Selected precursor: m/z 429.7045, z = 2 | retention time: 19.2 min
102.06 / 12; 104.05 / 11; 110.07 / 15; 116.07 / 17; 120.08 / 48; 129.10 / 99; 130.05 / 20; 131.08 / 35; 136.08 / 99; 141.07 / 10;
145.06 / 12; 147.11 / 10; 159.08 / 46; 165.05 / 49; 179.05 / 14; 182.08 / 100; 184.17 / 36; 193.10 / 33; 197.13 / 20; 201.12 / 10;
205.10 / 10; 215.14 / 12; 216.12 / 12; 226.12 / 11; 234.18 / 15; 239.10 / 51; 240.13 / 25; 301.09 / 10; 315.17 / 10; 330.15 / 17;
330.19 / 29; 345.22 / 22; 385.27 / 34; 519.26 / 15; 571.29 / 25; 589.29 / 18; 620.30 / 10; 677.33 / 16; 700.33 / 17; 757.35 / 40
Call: TGEKGFGY (0.99)
PTMs: none; Elemental formula: C39H55N9O13; Calculated mass: 857.3919 Da; Share of listed intensity explained: 48%; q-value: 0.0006; Neutral mass: 857.394 Da; Residues whose order the peaks leave open: K4-F6
Fragment ions:
- E immonium, 102.06
- F immonium, 120.08
- a2, 131.08
- Y immonium, 136.08
- b2-H2O, 141.07
- b2, 159.08
- y1, 182.08
- internal-GF, 205.10
- y2, 239.10
- internal-GEK, 315.17
- y5, 571.29
- b6, 620.30
- b7, 677.33
- y6, 700.33
- y7, 757.35

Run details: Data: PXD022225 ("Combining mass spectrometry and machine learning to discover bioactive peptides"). Source organism: Mus musculus. Peptidome map of seven metabolically active mouse tissues (liver, muscle, ileum, brain, pancreas, epididymal and subcutaneous fat) from four diabetes-research mouse groups: leptin receptor-deficient db/db versus db/+ on C57BL/KS, and C57BL/6J on low-fat versus high-fat diet, with 12 animals per group. The data were used to train a machine learning model that ranks candidate bioactive peptides, some of which were then tested for function. The peptides went into the measurement without being digested by a protease. Fragmentation by HCD.